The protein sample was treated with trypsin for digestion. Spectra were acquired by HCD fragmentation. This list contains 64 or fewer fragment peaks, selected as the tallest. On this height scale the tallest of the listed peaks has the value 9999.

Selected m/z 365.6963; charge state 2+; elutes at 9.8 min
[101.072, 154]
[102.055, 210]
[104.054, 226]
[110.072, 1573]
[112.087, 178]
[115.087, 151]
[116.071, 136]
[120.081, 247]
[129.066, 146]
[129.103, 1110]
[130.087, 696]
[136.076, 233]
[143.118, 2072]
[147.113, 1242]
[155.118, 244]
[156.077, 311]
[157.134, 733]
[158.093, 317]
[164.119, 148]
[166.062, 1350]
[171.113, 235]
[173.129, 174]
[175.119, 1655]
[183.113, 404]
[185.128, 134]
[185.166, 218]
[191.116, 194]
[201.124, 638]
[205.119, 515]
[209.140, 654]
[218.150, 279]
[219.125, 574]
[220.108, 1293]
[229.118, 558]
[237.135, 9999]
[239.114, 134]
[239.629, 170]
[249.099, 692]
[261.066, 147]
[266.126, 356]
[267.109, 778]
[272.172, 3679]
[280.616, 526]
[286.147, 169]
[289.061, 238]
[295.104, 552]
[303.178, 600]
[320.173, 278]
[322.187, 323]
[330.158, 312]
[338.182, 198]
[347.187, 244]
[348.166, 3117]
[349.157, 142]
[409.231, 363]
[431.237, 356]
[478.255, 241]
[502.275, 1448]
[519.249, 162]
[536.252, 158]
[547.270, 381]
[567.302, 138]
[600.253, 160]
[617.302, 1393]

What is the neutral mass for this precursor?
729.378 Da; that is (m/z − 1.00728) times 2.

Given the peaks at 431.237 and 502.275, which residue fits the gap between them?
Between the peaks lies a gap of 71.038, matching alanine (A), for which the residue mass is 71.037.

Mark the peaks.
175.119 → y1 +R
303.178 → y3 +GA
431.237 → y4 +Q
502.275 → y5 +A
617.302 → y6 +D
229.118 → b2 +LD
158.093 → y1-NH3
201.124 → a2
101.072 → imm. Q
112.087 → imm. R-NH3

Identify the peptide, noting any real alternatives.
LDAQGAR, probability 0.95